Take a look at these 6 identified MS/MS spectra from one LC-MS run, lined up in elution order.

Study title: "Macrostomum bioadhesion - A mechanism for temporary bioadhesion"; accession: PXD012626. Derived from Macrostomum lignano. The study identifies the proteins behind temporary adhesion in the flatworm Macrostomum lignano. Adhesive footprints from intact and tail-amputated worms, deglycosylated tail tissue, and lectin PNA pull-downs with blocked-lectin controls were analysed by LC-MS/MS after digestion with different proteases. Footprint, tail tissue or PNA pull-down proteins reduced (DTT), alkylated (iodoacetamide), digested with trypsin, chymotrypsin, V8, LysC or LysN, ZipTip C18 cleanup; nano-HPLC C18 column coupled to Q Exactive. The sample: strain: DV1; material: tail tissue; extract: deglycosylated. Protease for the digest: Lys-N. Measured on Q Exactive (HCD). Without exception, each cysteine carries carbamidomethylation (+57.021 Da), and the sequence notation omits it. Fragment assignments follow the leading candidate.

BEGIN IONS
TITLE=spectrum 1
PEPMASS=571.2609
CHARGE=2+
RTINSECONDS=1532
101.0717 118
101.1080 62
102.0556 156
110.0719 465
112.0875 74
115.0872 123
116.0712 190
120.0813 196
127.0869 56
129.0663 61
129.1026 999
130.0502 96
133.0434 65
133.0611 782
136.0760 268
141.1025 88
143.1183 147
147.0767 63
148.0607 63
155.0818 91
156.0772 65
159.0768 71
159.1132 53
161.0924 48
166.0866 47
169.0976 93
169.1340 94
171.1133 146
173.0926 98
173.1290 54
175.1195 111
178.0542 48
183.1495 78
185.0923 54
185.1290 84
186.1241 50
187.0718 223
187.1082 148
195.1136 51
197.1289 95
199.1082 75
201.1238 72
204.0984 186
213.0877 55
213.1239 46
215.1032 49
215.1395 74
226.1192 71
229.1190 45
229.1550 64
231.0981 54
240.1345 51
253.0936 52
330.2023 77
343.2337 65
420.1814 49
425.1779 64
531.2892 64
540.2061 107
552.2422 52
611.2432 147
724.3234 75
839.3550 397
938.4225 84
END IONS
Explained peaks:
mz,ion
133.0611,y1
204.0984,y2
159.0768,b2
425.1779,b4
540.2061,b5
611.2432,b6
724.3234,b7
839.3550,b8
420.1814,b8²⁺
938.4225,b9
187.0718,y2-NH3
102.0556,imm(E)
110.0719,imm(H)
Top candidate: SAEHDALDVAN
ID confidence: 99%

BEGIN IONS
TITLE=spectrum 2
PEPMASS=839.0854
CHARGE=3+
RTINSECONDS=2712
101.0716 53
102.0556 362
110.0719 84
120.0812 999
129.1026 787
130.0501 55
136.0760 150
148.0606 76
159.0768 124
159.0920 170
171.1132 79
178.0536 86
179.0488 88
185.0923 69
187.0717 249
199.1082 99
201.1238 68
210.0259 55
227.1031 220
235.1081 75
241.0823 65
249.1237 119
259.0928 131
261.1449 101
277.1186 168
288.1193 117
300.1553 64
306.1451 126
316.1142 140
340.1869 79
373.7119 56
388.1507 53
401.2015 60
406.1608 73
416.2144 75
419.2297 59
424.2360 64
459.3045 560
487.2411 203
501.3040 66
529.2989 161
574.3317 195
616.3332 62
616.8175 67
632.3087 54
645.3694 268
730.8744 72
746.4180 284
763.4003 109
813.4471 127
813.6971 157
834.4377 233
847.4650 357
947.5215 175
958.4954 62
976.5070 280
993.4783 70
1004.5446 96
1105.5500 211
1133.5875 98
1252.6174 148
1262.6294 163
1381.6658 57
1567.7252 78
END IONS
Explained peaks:
mz,ion
459.3045,y4
574.3317,y5
645.3694,y6
746.4180,y7
373.7119,y7²⁺
847.4650,y8
424.2360,y8²⁺
976.5070,y9
1105.5500,y10
1252.6174,y11
1381.6658,y12
1567.7252,y14
993.4783,y18²⁺
416.2144,b4
529.2989,b5
616.3332,b6
763.4003,b7
834.4377,b8
947.5215,b9
1004.5446,b10
1133.5875,b11
1262.6294,b12
958.4954,y9-H2O
199.1082,b2-NH3
300.1553,b6-NH3²⁺
501.3040,a5
159.0768,SA internal
171.1132,LG internal
187.0717,GE internal
201.1238,IS internal
235.1081,SF internal
241.0823,EE-H2O internal
249.1237,EF-CO internal
259.0928,EE internal
277.1186,EF internal
288.1193,SAE internal
306.1451,SFA internal
316.1142,GEE internal
388.1507,EEF-H2O internal
401.2015,SAEI internal
406.1608,EEF internal
419.2297,ISFA internal
102.0556,imm(E)
120.0812,imm(F)
Top candidate: KSAEISFALGEEFEETTADGRKV via the M+1 peak
ID confidence: 99%

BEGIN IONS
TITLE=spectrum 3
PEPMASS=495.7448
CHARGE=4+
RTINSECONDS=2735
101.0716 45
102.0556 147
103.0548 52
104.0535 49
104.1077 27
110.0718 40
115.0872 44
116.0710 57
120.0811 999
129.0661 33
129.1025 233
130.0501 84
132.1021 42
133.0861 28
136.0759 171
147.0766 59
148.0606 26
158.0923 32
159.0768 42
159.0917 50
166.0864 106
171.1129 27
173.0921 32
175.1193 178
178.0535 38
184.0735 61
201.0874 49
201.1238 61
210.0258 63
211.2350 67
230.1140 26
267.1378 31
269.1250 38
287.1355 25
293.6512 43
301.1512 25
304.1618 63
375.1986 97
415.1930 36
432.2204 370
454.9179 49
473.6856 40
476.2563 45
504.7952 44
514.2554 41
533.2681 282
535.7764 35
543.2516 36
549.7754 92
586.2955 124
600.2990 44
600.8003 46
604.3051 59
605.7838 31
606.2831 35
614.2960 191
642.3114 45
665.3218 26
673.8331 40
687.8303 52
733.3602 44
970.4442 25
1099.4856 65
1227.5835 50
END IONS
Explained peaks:
mz,ion
175.1193,y1
304.1618,y2
375.1986,y3
432.2204,y4
533.2681,y5
267.1378,y5²⁺
604.3051,y6
301.1512,b3
514.2554,b8²⁺
549.7754,b9²⁺
1227.5835,b10
614.2960,b10²⁺
687.8303,b11²⁺
158.0923,y1-NH3
287.1355,y2-NH3
415.1930,y4-NH3
586.2955,y6-H2O
293.6512,y6-H2O²⁺
733.3602,y7-H2O
605.7838,b10-NH3²⁺
101.0716,GA-CO internal
129.0661,GA internal
159.0768,TG internal
173.0921,AT internal
201.0874,AE internal
230.1140,ATG internal
102.0556,imm(E)
104.0535,imm(M)
120.0811,imm(F)
136.0759,imm(Y)
606.2831,b10-NH3²⁺ iso1
Top candidate: KGDYLRYMAEFATGAER via the M+2 peak
ID confidence: 99%

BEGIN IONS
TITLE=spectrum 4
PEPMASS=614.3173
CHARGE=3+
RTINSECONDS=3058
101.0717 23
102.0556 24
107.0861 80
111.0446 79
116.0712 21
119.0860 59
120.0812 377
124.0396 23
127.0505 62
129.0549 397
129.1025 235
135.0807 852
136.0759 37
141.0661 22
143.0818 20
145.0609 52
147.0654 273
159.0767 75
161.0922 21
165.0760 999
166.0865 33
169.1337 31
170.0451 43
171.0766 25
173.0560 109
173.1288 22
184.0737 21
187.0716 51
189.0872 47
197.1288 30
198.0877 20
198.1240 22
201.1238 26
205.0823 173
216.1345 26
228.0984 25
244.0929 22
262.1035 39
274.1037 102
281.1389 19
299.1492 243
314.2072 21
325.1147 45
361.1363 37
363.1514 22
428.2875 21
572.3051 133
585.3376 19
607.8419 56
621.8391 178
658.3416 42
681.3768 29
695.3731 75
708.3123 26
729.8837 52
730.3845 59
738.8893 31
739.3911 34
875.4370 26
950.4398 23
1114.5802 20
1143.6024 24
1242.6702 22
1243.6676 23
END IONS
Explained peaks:
mz,ion
205.0823,y2
262.1035,y3
363.1514,y4
216.1345,b2
428.2875,b4
658.3416,b6
1143.6024,b10
572.3051,b10²⁺
1242.6702,b11
621.8391,b11²⁺
695.3731,b12²⁺
738.8893,b13²⁺
875.4370,b16²⁺
187.0716,y2-H2O
244.0929,y3-H2O
198.1240,b2-H2O
729.8837,b13-H2O²⁺
274.1037,TGD internal
361.1363,STGD internal
102.0556,imm(E)
120.0812,imm(F)
730.3845,b13-H2O²⁺ iso1
739.3911,b13²⁺ iso1
1243.6676,b11 iso1
Top candidate: KSLVDDLRSEVFSTGDA via the M+2 peak
ID confidence: 90%

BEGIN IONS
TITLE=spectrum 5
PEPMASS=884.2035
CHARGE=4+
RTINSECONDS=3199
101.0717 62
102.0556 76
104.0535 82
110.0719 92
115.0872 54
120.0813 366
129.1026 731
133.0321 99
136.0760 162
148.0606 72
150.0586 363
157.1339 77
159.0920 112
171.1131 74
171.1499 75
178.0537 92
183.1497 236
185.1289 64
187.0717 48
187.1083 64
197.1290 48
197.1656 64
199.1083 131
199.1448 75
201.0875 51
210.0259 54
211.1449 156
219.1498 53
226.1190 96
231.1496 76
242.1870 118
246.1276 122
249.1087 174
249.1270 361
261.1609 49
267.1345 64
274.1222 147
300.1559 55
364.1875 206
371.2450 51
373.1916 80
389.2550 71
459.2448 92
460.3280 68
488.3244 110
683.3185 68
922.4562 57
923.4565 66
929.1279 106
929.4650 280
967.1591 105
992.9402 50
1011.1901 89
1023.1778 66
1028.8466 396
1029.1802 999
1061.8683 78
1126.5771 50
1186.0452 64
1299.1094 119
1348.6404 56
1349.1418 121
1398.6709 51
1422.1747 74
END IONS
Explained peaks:
mz,ion
150.0586,y1
249.1270,y2
929.4650,y16²⁺
242.1870,b2
389.2550,b3
488.3244,b4
929.1279,b25³⁺
1028.8466,b28³⁺
1061.8683,b29³⁺
371.2450,b3-H2O
460.3280,a4
300.1559,GEL internal
101.0717,imm(Q)
102.0556,imm(E)
104.0535,imm(M)
110.0719,imm(H)
120.0813,imm(F)
136.0760,imm(Y)
1029.1802,b28³⁺ iso1
Top candidate: KLFVGGLSANISDEELRHHFGQYGELADVVVM via the M+3 peak
ID confidence: 85%

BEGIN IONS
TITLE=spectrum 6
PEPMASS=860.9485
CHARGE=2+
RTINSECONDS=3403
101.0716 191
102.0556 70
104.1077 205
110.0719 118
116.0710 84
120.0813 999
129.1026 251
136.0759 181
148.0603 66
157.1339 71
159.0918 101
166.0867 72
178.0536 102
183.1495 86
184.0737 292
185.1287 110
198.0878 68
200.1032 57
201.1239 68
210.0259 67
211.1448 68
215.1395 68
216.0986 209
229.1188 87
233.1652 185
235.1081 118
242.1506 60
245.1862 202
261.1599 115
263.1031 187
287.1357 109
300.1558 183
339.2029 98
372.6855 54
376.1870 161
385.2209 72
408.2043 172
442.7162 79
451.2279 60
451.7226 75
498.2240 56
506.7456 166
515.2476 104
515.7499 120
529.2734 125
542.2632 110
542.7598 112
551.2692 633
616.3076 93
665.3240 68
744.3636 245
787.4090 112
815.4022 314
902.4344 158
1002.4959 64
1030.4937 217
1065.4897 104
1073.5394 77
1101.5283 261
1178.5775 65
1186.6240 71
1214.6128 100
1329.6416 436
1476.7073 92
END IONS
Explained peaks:
mz,ion
245.1862,y2
385.2209,b3
529.2734,b5
616.3076,b6
744.3636,b7
815.4022,b8
408.2043,b8²⁺
902.4344,b9
451.7226,b9²⁺
1030.4937,b10
515.7499,b10²⁺
1101.5283,b11
551.2692,b11²⁺
1214.6128,b12
1329.6416,b13
665.3240,b13²⁺
1476.7073,b14
442.7162,b9-H2O²⁺
506.7456,b10-H2O²⁺
542.2632,b11-H2O²⁺
542.7598,b11-NH3²⁺
787.4090,a8
1002.4959,a10
1073.5394,a11
1186.6240,a12
157.1339,AL-CO internal
185.1287,AL internal
198.0878,SQ-H2O internal
200.1032,QA internal
201.1239,DL-CO internal
216.0986,SQ internal
229.1188,DL internal
233.1652,FL-CO internal
235.1081,DF-CO internal
261.1599,FL internal
263.1031,DF internal
287.1357,SQA internal
300.1558,ALD internal
376.1870,LDF internal
101.0716,imm(Q)
120.0813,imm(F)
Top candidate: RDLGSSQASQALDFLL
ID confidence: 99%